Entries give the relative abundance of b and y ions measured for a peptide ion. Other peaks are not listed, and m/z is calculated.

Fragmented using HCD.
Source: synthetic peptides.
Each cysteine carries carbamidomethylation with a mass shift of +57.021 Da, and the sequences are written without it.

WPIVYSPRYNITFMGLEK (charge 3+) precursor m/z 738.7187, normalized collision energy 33
147.113 : 22 (y1)
276.155 : 20 (y2)
284.139 : 17 (b2)
389.239 : 8 (y3)
397.223 : 19 (b3)
446.261 : 23 (y4)
496.292 : 4 (b4)
577.301 : 15 (y5)
724.370 : 12 (y6)
734.884 : 15 (y12 2+)
745.893 : 1 (b12 2+)
778.401 : 27 (y13 2+)
819.427 : 1 (b13 2+)
825.417 : 11 (y7)
859.932 : 69 (y14 2+)
909.466 : 100 (y15 2+)
938.502 : 2 (y8)
966.008 : 51 (y16 2+)
1014.535 : 70 (y17 2+)
1034.522 : 1 (b17 2+)
1215.608 : 2 (y10)
1468.762 : 2 (y12)
1555.794 : 3 (y13)

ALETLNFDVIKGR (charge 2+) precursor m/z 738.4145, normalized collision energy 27
175.119 : 4 (y1)
185.128 : 45 (b2)
232.140 : 27 (y2)
314.171 : 18 (b3)
360.235 : 21 (y3)
415.219 : 25 (b4)
473.319 : 15 (y4)
474.767 : 6 (y8 2+)
528.303 : 10 (b5)
531.309 : 11 (y9 2+)
572.388 : 21 (y5)
581.833 : 47 (y10 2+)
642.346 : 6 (b6)
646.354 : 67 (y11 2+)
687.415 : 31 (y6)
702.896 : 16 (y12 2+)
789.414 : 6 (b7)
834.483 : 44 (y7)
904.441 : 6 (b8)
948.526 : 100 (y8)
1003.509 : 5 (b9)
1061.610 : 33 (y9)
1116.594 : 3 (b10)
1162.658 : 40 (y10)
1291.700 : 26 (y11)

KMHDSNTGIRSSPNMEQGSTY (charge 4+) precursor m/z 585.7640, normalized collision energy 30
182.081 : 89 (y1)
256.618 : 1 (b4 2+)
260.143 : 2 (b2)
283.129 : 32 (y2)
300.134 : 1 (b5 2+)
357.155 : 3 (b6 2+)
370.161 : 2 (y3)
397.202 : 4 (b3)
407.679 : 4 (b7 2+)
438.879 : 6 (b12 3+)
471.230 : 2 (b13 3+)
509.244 : 21 (b14 3+)
512.229 : 6 (b4)
552.924 : 5 (b15 3+)
570.783 : 2 (b10 2+)
595.938 : 12 (b16 3+)
638.625 : 3 (b17 3+)
657.632 : 19 (b18 3+)
657.815 : 26 (b12 2+)
706.341 : 2 (b13 2+)
763.362 : 100 (b14 2+)
763.849 : 71 (y14 2+)
828.883 : 53 (b15 2+)
871.394 : 2 (y16 2+)
893.404 : 52 (b16 2+)
957.433 : 10 (b17 2+)
985.944 : 9 (b18 2+)

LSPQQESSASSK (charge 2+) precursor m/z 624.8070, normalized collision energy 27
201.123 : 3 (b2)
524.749 : 100 (y10 2+)
566.278 : 1 (y6)
568.265 : 6 (y11 2+)
695.321 : 2 (y7)
823.379 : 4 (y8)
951.438 : 1 (y9)
1048.491 : 5 (y10)

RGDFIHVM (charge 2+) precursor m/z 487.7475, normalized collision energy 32
150.058 : 9 (y1)
249.127 : 9 (y2)
329.157 : 8 (b3)
363.688 : 69 (b6 2+)
386.186 : 4 (y3)
413.222 : 8 (b7 2+)
476.225 : 15 (b4)
589.309 : 100 (b5)
726.368 : 27 (b6)
825.437 : 1 (b7)

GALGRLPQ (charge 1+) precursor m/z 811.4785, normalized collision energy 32
147.076 : 8 (y1)
242.150 : 10 (b3)
244.129 : 75 (y2)
357.213 : 17 (y3)
455.272 : 100 (b5)
568.357 : 41 (b6)
570.336 : 7 (y5)
665.409 : 12 (b7)
683.420 : 55 (y6)

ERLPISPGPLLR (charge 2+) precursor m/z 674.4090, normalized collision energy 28
175.119 : 30 (y1)
286.151 : 20 (b2)
399.235 : 14 (b3)
475.295 : 10 (y9 2+)
531.837 : 3 (y10 2+)
609.888 : 100 (y11 2+)
652.414 : 16 (y6)
696.404 : 12 (b6)
739.446 : 17 (y7)
850.478 : 10 (b8)
949.583 : 42 (y9)
1060.615 : 9 (b10)
1062.667 : 26 (y10)
1173.699 : 22 (b11)

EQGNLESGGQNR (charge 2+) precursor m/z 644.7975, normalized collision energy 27
175.119 : 4 (y1)
258.108 : 13 (b2)
289.162 : 8 (y2)
474.242 : 8 (y4)
531.263 : 31 (y5)
542.257 : 7 (b5)
618.295 : 100 (y6)
747.338 : 74 (y7)
860.422 : 30 (y8)
1031.486 : 52 (y10)

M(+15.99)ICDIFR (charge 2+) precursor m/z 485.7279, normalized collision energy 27
175.119 : 12 (y1)
261.127 : 11 (b2)
322.187 : 16 (y2)
355.668 : 6 (y5 2+)
412.210 : 1 (y6 2+)
421.157 : 5 (b3)
435.271 : 11 (y3)
536.184 : 4 (b4)
550.298 : 19 (y4)
649.268 : 2 (b5)
710.329 : 100 (y5)
823.413 : 13 (y6)

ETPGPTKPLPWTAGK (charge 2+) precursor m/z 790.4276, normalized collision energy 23
204.134 : 3 (y2)
231.098 : 1 (b2)
275.171 : 3 (y3)
376.219 : 2 (y4)
598.345 : 2 (y11 2+)
659.351 : 4 (y6)
675.382 : 100 (y13 2+)
725.906 : 9 (y14 2+)
772.435 : 8 (y7)
869.488 : 7 (y8)
921.504 : 2 (b9)
1195.683 : 1 (y11)
1204.636 : 1 (b11)
1349.758 : 2 (y13)
1376.721 : 1 (b13)

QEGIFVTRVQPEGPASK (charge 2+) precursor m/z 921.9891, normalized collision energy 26
234.145 : 13 (y2)
402.235 : 13 (y4)
428.214 : 13 (b4)
459.256 : 53 (y5)
685.352 : 100 (y7)
793.438 : 47 (y15 2+)
848.936 : 20 (b16 2+)
1030.568 : 20 (b9)
1158.627 : 73 (b10)
1169.627 : 20 (y11)
1268.696 : 13 (y12)
1384.722 : 27 (b12)
1415.764 : 13 (y13)
1441.743 : 7 (b13)